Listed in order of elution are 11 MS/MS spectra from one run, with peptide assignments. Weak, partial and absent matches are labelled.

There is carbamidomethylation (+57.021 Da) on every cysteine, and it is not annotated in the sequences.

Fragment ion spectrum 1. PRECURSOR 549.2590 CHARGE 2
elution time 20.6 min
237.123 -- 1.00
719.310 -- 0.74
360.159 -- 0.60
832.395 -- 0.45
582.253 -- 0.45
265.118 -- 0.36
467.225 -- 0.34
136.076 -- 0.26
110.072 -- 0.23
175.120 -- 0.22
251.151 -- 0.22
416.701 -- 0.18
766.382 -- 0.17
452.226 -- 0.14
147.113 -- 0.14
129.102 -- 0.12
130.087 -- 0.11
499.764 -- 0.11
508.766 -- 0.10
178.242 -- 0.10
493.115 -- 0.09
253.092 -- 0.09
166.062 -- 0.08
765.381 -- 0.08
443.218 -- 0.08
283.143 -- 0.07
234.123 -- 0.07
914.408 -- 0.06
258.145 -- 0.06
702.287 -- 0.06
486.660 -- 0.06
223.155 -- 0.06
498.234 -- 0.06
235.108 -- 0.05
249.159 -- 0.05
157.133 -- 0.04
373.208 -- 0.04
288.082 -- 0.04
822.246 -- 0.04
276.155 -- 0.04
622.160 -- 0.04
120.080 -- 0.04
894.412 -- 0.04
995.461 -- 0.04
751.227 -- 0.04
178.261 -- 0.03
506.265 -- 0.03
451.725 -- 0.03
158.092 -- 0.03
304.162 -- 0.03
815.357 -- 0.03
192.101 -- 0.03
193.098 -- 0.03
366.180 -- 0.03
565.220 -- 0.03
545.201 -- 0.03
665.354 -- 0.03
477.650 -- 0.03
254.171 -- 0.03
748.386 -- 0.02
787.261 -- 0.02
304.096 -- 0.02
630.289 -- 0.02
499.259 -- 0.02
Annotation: y1 = 175.120, y2 = 304.162, y3 = 467.225, y4 = 582.253, y5 = 719.310, y5^2 = 360.159, y6 = 832.395, y6^2 = 416.701, y7 = 995.461, y7^2 = 498.234, b2 = 265.118, b5 = 630.289, y1-NH3 = 158.092, y4-NH3 = 565.220, y5-NH3 = 702.287, a2 = 237.123, internal IH-CO = 223.155, internal IH = 251.151, internal HD = 253.092, internal IHD = 366.180, internal HDYE = 545.201, H immonium = 110.072, Y immonium = 136.076
Peptide: TYIHDYER selected as M+1 (prob. 99%)
Neutral mass: 1096.503 Da (M+1 peak)

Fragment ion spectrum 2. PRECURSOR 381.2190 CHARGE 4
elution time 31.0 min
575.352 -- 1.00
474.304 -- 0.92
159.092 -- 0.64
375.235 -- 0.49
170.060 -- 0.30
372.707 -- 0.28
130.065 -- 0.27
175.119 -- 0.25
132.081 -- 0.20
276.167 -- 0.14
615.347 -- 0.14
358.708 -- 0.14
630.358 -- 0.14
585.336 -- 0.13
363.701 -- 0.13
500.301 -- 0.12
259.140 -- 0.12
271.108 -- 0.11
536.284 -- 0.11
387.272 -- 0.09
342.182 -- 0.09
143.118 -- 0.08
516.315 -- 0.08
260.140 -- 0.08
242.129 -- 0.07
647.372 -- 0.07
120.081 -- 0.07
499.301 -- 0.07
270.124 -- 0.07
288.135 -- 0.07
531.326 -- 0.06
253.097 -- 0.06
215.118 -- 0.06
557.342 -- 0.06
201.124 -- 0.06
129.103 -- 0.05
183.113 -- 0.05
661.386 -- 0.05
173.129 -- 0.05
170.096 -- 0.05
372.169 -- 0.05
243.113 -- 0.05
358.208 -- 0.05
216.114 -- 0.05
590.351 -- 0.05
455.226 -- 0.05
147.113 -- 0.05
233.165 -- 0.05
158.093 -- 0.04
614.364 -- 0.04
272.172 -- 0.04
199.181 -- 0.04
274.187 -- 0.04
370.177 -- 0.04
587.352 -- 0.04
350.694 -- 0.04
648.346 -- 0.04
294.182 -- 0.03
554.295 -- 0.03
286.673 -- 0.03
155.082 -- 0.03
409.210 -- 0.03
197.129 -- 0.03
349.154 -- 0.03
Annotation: nothing assigned
Peptide: no peptide assigned
Neutral mass: 1520.847 Da

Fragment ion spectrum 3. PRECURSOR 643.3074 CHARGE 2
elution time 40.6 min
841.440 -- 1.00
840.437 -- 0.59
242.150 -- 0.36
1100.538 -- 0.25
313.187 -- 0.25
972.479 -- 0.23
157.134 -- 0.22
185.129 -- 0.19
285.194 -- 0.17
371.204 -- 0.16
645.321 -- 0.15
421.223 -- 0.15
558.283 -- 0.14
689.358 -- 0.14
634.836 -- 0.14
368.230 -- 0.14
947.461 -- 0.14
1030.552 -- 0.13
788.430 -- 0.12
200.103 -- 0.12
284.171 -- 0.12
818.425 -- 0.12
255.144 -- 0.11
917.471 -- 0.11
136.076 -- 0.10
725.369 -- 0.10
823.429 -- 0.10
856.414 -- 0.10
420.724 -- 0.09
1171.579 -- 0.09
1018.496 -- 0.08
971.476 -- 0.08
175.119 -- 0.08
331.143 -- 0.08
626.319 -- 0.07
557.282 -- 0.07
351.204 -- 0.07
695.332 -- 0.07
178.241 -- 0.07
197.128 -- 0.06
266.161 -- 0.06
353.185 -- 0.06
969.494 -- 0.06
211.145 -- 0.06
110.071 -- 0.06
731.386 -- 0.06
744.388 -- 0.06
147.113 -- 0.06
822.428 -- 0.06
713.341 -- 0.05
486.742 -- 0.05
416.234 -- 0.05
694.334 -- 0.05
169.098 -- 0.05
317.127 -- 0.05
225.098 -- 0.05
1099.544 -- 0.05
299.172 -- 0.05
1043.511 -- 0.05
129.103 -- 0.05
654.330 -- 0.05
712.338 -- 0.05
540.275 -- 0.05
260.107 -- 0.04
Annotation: y1 = 175.119, y6 = 654.330, y7 = 725.369, y8 = 856.414, y9 = 969.494, b3 = 317.127, y10-H2O^2 = 540.275, H immonium = 110.071
Peptide: GMQLMAHDLGGR (prob. 70%)
Neutral mass: 1284.600 Da

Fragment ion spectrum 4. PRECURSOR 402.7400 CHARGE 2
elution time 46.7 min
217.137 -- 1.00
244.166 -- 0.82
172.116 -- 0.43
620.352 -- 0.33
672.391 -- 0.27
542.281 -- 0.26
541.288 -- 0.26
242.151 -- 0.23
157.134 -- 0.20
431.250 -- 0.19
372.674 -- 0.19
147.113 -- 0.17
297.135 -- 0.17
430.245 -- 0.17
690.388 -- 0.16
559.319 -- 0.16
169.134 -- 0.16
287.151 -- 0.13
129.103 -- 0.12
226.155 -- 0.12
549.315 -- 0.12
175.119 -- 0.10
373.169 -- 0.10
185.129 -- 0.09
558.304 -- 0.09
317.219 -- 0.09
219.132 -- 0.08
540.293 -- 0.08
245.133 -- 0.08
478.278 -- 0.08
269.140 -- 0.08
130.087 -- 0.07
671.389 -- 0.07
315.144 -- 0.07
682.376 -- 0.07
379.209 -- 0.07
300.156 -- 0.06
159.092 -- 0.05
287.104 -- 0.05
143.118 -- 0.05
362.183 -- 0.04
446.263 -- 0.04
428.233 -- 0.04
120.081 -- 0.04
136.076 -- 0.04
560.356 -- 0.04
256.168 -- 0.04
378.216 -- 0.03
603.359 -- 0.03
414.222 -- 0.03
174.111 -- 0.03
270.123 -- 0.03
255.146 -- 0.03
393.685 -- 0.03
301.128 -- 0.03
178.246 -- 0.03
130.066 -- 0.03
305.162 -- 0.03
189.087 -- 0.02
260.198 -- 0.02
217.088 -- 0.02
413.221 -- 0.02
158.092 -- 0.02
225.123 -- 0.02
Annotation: y1 = 175.119, y3 = 379.209, y4 = 478.278, y5 = 549.315, y6 = 620.352, b2 = 185.129, b3 = 256.168, y1-NH3 = 158.092, y3-NH3 = 362.183, a2 = 157.134, F immonium = 120.081
Peptide: ALAAVFGR (prob. 75%)
Neutral mass: 803.465 Da

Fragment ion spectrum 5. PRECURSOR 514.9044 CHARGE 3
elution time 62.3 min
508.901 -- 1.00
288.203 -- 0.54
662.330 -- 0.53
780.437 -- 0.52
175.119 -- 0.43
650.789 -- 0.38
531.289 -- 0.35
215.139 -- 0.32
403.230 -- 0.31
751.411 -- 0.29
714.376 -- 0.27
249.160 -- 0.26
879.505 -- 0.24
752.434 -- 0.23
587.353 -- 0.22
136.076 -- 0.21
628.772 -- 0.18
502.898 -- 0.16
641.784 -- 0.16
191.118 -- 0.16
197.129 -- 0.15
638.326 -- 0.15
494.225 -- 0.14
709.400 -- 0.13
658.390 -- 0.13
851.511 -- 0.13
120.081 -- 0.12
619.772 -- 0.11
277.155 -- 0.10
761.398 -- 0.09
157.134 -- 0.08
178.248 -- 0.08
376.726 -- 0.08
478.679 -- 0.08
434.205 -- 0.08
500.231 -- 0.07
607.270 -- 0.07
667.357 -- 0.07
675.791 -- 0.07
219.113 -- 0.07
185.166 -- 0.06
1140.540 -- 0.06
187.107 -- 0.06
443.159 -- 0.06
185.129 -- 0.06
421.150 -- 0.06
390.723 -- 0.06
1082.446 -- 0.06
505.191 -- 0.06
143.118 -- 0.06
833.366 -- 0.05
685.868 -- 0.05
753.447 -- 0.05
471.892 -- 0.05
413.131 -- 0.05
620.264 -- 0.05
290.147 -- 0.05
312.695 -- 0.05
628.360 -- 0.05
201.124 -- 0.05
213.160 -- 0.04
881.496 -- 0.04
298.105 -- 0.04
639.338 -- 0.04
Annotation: y1 = 175.119, y2 = 290.147, y3 = 403.230, y5 = 587.353, y6 = 658.390, y11^2 = 607.270, y12^2 = 650.789, y13^3 = 471.892, y12-H2O^2 = 641.784, a2 = 215.139, parent-H2O^3 = 508.901
Peptide: EISSEEATAAIIDR + a calcium ion in place of two protons (+37.947 Da) (site open) (prob. 90%)
Neutral mass: 1541.691 Da

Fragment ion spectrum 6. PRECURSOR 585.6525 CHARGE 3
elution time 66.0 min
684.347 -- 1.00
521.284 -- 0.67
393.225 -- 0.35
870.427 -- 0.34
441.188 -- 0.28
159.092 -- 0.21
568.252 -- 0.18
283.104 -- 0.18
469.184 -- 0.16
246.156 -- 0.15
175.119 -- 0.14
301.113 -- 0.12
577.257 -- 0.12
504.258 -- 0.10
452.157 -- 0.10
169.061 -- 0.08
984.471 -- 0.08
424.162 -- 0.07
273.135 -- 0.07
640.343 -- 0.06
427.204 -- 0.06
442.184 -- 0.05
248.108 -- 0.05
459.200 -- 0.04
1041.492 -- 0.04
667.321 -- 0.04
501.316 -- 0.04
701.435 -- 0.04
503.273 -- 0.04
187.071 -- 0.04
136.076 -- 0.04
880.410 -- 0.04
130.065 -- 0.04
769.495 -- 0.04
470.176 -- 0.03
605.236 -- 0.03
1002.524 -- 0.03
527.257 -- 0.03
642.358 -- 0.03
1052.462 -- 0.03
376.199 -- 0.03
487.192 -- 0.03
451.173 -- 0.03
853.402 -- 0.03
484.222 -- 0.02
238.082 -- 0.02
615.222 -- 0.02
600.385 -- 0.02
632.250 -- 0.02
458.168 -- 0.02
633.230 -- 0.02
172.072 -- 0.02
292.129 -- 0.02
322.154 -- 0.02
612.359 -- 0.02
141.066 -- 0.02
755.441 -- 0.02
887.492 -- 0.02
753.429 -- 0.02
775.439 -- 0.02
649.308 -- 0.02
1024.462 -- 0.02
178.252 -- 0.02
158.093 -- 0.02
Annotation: y1 = 175.119, y4 = 501.316, y5 = 600.385, y6 = 701.435, y8 = 887.492, y9 = 1002.524, b5 = 527.257, b6 = 640.343, b7 = 753.429, y1-NH3 = 158.093
Peptide: ARPDSILDGETVNLVR (prob. 90%)
Neutral mass: 1753.936 Da
Cleavage: one end was not made by the enzyme

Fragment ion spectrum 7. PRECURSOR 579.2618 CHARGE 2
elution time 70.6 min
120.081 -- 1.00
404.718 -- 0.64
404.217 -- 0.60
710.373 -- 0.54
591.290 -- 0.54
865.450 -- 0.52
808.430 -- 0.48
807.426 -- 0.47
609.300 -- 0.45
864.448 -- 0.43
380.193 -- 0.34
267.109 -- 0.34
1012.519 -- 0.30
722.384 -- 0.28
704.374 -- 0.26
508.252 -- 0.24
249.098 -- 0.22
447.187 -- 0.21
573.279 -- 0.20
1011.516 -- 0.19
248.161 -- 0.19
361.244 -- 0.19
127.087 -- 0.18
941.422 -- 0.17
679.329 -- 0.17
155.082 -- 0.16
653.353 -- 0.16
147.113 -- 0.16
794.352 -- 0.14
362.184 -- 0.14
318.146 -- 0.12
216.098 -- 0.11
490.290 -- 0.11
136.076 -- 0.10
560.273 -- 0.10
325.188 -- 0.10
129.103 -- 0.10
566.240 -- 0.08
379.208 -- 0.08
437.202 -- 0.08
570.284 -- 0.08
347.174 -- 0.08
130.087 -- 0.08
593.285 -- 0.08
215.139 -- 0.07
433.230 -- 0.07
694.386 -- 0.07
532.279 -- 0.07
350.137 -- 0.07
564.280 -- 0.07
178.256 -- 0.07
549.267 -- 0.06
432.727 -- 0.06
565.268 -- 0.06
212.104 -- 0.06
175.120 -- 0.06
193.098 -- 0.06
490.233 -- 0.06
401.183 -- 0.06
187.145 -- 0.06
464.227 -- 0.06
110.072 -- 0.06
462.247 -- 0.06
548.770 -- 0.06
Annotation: y1 = 175.120, y3 = 437.202, y4 = 566.240, y5 = 679.329, y6 = 794.352, y7 = 941.422, b2 = 216.098, F immonium = 120.081
Peptide: TNFDLEMMR selected as M+1 (prob. 90%)
Neutral mass: 1156.509 Da (M+1 peak)

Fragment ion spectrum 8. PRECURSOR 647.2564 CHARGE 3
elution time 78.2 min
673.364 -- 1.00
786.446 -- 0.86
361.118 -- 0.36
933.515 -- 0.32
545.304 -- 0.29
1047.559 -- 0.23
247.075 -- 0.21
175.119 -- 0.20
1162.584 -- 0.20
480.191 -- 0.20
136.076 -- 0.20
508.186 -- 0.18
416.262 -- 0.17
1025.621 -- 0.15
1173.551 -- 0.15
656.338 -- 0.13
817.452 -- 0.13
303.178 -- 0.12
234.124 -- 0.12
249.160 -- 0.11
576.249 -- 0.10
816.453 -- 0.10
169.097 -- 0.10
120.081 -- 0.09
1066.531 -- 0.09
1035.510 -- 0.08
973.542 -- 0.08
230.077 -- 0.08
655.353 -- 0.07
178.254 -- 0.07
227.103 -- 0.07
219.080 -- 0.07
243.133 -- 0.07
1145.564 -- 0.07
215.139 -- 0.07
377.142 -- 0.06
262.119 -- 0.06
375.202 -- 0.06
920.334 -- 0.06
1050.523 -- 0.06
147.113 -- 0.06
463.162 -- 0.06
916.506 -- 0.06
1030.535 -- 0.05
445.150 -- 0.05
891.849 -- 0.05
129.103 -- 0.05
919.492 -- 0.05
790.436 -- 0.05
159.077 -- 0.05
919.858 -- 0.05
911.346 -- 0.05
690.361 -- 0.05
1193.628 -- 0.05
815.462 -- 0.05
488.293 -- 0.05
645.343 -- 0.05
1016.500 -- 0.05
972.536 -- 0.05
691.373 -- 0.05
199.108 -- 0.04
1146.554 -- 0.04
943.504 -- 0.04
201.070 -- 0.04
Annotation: nothing assigned
Peptide: no confident match
Neutral mass: 1938.747 Da

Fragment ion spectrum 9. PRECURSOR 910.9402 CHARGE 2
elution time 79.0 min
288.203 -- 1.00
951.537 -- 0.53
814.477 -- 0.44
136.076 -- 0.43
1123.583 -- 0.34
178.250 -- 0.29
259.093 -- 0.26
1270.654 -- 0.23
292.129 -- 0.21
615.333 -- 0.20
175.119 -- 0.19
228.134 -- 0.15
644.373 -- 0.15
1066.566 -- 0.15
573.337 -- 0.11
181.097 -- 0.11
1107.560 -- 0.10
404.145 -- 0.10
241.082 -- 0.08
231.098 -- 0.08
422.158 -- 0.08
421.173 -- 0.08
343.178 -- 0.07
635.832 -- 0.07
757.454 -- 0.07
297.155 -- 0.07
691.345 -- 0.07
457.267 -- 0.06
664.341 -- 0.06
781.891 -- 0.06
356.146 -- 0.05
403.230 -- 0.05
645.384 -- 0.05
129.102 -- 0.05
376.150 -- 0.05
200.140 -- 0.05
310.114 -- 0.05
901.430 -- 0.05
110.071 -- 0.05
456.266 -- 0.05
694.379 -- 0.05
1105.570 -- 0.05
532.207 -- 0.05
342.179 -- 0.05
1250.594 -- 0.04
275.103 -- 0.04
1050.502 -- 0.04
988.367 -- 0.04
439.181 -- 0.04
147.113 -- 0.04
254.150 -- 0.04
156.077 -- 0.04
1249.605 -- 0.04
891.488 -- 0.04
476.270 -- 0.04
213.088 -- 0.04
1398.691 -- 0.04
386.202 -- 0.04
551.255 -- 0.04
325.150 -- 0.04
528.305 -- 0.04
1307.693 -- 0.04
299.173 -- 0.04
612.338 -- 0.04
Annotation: y1 = 175.119, y2 = 288.203, y3 = 403.230, y5 = 573.337, y6 = 644.373, y7 = 757.454, y8 = 814.477, y9 = 951.537, y9^2 = 476.270, y10 = 1066.566, y11 = 1123.583, y12 = 1270.654, y12^2 = 635.832, b2 = 259.093, b3 = 422.158, b9^2 = 532.207, y3-NH3 = 386.202, y11-H2O = 1105.570, y13-NH3^2 = 691.345, b2-H2O = 241.082, b3-H2O = 404.145, b8-H2O = 988.367, a2 = 231.098, parent-H2O^2 = 901.430, internal YQ = 292.129, internal GLAG = 299.173, internal GDH = 310.114, internal EYQ = 421.173, H immonium = 110.071, Y immonium = 136.076
Peptide: EEYQFGDHGLAGLDLR selected as M+1 (prob. 99%)
Organism: Moorella thermoacetica
Neutral mass: 1819.866 Da (M+1 peak)

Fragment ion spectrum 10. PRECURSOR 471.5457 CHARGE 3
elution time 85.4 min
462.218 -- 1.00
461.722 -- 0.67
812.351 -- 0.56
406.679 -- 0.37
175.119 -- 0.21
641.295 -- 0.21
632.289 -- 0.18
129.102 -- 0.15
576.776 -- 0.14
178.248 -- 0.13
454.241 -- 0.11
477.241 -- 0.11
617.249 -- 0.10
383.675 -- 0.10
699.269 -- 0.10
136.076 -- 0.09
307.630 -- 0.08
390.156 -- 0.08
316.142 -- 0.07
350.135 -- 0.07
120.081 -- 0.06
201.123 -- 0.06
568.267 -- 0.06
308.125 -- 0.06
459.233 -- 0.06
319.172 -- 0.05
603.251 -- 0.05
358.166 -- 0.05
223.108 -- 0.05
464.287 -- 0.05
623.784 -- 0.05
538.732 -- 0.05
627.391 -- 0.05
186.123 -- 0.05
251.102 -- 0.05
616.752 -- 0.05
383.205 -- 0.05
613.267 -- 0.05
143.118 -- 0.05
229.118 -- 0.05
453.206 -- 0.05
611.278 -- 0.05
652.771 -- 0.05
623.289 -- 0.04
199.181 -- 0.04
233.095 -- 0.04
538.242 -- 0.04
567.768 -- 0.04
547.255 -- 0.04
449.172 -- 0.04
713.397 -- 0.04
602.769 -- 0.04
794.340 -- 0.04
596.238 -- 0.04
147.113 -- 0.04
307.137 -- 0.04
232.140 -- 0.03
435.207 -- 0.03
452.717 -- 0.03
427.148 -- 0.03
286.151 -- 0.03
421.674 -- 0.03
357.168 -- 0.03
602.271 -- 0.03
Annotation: y1 = 175.119, y5 = 627.391, y7^2 = 454.241, y9^2 = 576.776, y10^2 = 641.295, y2-H2O = 286.151, y9-H2O^2 = 567.768, y9-NH3^2 = 568.267, y10-H2O^2 = 632.289, a2 = 233.095
Peptide: MENMELPLLER with a calcium ion in place of two protons (+37.947 Da) (unlocalised) (prob. 90%)
Organism: Moorella thermoacetica
Neutral mass: 1411.615 Da

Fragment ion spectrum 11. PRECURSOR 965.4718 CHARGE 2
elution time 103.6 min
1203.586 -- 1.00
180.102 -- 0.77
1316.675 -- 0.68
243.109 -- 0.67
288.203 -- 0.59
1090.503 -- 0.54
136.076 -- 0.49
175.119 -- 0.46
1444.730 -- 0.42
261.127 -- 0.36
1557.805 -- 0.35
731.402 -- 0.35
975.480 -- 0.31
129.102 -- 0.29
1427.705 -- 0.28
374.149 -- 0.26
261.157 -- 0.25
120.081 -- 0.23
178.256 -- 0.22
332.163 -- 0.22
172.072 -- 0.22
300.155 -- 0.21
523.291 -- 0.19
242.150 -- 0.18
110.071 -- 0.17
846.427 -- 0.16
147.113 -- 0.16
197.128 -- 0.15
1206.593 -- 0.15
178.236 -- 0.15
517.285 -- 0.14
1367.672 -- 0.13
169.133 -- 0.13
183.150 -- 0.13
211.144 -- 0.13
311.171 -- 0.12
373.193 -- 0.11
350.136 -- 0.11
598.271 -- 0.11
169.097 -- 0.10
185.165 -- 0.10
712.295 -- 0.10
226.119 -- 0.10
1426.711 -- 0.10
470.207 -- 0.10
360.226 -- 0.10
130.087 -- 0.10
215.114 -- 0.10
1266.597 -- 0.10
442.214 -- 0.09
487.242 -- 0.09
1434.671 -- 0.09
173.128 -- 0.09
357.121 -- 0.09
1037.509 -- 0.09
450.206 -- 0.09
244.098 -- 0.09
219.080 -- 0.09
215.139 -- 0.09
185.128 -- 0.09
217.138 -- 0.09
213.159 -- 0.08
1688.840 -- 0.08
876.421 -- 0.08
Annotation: y1 = 147.113, y2 = 261.157, y3 = 360.226, y4 = 523.291, b2 = 261.127, b3 = 332.163, y1-H2O = 129.102, y1-NH3 = 130.087, b2-CH4SO = 197.128, F immonium = 120.081, Y immonium = 136.076
Peptide: IM(ox)AYDLGDYSFLYVNK selected as M+2 (prob. 70%)
Neutral mass: 1928.929 Da (M+2 peak)

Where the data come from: The sample under study is from Moorella thermoacetica ATCC 39073. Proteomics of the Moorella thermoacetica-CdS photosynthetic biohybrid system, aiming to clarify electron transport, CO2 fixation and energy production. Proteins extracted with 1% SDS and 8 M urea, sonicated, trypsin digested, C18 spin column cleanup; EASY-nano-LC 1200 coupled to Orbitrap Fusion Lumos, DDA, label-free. Conditions of this sample: strain: ATCC 39073. Protease used: trypsin. Setup: Orbitrap Fusion Lumos, HCD.